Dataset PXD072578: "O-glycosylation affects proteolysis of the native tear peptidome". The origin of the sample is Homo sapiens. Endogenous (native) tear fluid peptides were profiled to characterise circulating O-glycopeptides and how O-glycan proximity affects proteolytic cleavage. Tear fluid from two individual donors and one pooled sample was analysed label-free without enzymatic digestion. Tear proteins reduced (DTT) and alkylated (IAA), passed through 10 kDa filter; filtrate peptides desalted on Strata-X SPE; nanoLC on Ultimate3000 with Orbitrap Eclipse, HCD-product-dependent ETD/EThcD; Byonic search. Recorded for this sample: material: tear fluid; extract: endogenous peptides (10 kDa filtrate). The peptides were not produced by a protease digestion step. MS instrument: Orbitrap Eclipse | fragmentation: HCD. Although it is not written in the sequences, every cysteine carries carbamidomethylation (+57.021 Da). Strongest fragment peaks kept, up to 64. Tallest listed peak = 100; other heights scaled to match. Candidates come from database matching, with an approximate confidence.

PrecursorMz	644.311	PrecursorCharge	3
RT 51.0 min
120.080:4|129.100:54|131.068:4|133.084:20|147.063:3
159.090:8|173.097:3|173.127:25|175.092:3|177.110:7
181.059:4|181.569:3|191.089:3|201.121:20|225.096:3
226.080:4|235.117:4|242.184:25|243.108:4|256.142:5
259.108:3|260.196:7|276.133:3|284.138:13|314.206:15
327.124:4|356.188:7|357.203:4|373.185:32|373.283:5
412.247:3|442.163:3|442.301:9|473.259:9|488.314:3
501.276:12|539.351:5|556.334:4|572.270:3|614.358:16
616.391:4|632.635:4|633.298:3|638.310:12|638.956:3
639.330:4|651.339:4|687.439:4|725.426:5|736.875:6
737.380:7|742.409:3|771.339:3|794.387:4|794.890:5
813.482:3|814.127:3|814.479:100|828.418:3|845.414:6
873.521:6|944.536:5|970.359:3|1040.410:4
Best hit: QNTDGNNNEAWAKDLKL [near certain, 99%]
Mods: none
Calculated monoisotopic mass: 1929.9181 Da
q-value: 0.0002
Protein match: Lactotransferrin (LTF, P02788)
Fragment matches: y2-H2O+ at 242.184 | p-H2O+++ at 638.310 | imm W at 159.090 | y2+ at 260.196 | y13++ 13C at 737.380 | y13++ at 736.875 | y7+ at 873.521 | y3+ at 373.283 | y14++ 13C at 794.890 | y6+ at 687.439 | b2-NH3+ at 226.080 | y11++ at 651.339 | b2+ at 243.108 | y14++ at 794.387 | y5+ at 616.391 | b3-NH3+ at 327.124 | b10-H2O+ at 1040.410 | y4+ at 488.314 | b2-H2O+ at 225.096 | b9-NH3+ at 970.359 | b4-NH3+ at 442.163